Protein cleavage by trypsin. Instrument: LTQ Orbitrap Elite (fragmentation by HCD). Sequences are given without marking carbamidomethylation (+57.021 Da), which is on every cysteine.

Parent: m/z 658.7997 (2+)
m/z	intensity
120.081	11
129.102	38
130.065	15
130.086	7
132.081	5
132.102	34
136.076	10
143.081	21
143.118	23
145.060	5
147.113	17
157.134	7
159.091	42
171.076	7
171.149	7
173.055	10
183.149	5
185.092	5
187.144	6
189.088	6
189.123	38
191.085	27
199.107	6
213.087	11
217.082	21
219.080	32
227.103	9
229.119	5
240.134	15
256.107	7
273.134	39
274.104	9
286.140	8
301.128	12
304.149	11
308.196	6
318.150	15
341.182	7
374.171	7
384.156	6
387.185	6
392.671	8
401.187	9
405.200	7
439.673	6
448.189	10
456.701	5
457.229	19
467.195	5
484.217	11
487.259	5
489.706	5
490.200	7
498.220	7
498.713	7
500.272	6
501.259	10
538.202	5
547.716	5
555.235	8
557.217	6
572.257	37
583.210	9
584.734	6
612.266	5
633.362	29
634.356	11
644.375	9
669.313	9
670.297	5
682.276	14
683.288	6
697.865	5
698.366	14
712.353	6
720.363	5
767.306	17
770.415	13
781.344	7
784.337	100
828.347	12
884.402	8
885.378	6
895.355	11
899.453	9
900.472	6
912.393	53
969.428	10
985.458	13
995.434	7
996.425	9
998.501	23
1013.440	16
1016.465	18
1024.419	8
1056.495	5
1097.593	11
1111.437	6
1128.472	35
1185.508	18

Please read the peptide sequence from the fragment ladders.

The precursor, m/z 658.7997 with charge state 2+, has neutral mass 1315.585 Da.

Series: y; read from: C-terminus; start: water plus a proton (19.018):
y1 132.102: +113.084 = L/I
y2 189.123: +57.021 = G
y3 304.149: +115.026 = D
y4 405.200: +101.051 = T
y? 1016.465: +611.265 = an unresolved gap
What remains between the final y ion and the whole peptide (MH+)? 300.13 = maybe H + Y, or N + W; order not shown

Stepping through the b ions from the N-terminus, beginning from a proton (1.007):
b2 301.128: +300.121 = maybe H + Y, or N + W; order not shown
b3 457.229: +156.101 = R
b4 572.257: +115.028 = D
b5 669.313: +97.056 = P
b6 784.337: +115.024 = D
b7 912.393: +128.056 = Q
b8 1013.440: +101.047 = T
b9 1128.472: +115.032 = D
End of the b ladder to MH+ - H2O: 170.11 = maybe A + V, or G + L/I; order not shown

What the steps support is (300.121 Da)RDPDQTDGL; they leave the rest open. L = Leu or Ile.

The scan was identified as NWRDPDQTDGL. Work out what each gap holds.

300.121 = NW (calculated 300.122)
The peptide's calculated mass is 1315.579 Da.

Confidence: high, 99%
Ions assigned: y1 132.102, y2 189.123, y3 304.149, y4 405.200, y9 1016.465, b2 301.128, b3 457.229, b4 572.257, b5 669.313, b6 784.337, b6++ 392.671, b7 912.393, b7++ 456.701, b8 1013.440, b9 1128.472, y3-H2O 286.140, y4-H2O 387.185, b4-NH3 555.235, b6-NH3 767.306, b6-NH3++ 384.156, b7-NH3++ 448.189, b8-H2O 995.434, b8-NH3 996.425, b8-H2O++ 498.220, b8-NH3++ 498.713, b9-NH3 1111.437, b10-NH3++ 584.734, a2 273.134, a7 884.402, internal DG-CO 145.060, internal DG 173.055, internal DP-CO 185.092, internal TD-CO 189.088, internal DP 213.087, internal TD 217.082, internal TDG 274.104, internal RDPD 484.217, internal PDQTD 557.217, imm. W 159.091